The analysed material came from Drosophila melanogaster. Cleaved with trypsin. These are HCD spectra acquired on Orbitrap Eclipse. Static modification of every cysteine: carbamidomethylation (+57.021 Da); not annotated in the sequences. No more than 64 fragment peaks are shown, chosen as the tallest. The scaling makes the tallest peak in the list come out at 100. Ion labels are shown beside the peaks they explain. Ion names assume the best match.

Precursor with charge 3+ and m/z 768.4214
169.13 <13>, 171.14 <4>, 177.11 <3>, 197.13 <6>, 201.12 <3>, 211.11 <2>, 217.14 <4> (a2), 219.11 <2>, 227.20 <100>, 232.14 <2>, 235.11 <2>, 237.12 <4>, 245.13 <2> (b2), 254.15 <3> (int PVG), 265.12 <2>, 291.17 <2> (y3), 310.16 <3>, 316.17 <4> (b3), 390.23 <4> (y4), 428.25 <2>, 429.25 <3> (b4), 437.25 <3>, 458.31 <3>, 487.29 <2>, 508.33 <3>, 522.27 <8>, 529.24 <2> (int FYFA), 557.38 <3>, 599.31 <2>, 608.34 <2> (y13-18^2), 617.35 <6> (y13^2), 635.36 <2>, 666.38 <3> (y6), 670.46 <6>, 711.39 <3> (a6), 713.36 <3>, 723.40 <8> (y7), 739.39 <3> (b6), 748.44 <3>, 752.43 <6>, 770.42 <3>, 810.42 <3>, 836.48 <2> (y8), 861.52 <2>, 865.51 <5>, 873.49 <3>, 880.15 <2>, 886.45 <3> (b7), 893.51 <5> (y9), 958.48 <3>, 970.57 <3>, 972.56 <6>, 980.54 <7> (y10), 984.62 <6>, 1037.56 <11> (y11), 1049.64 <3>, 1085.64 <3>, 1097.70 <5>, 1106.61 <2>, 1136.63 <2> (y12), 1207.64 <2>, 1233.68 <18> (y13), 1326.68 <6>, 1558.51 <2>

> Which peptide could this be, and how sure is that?
MLALFYFAIPVGSGLGYIVGSK
ID confidence: almost certain, 99%
Lower-ranked matches: n/a

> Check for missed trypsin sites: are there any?
None.

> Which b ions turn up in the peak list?
b2, b3, b4, b6 and b7.